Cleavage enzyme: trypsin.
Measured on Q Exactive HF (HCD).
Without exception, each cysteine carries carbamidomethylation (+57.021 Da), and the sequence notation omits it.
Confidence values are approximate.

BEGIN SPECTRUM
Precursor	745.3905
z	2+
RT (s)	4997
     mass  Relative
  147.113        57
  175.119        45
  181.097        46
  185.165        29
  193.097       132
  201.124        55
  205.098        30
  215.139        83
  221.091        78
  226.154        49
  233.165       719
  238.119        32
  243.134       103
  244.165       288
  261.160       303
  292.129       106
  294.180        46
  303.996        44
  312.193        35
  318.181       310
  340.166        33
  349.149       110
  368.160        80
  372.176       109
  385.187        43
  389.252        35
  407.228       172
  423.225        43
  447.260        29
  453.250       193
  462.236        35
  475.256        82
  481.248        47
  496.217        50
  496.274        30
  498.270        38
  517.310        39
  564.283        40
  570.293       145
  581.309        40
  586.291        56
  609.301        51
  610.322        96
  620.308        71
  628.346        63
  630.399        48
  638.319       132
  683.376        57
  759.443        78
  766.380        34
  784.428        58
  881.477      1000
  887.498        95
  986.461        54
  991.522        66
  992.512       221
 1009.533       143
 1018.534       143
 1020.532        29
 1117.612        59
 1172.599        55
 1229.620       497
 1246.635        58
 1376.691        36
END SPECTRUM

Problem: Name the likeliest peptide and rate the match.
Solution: LFGYQPTIYYPK 0.99

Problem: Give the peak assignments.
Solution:
  147.113 y1+
  193.097 internal GY-CO
  205.098 internal FG
  215.139 internal TI
  221.091 internal GY
  226.154 y2-H2O+
  233.165 a2+
  244.165 y2+
  261.160 b2+
  292.129 internal YQ
  294.180 internal PTI-H2O
  312.193 internal PTI
  318.181 b3+
  349.149 internal GYQ
  368.160 internal FGY
  407.228 y3+
  453.250 a4+
  475.256 internal PTIY
  481.248 b4+
  496.217 internal FGYQ
  570.293 y4+
  581.309 a5+
  609.301 b5+
  638.319 internal PTIYY
  683.376 y5+
  784.428 y6+
  881.477 y7+
  991.522 y8-H2O+
  992.512 y8-NH3+
  1009.533 y8+
  1172.599 y9+
  1229.620 y10+
  1376.691 y11+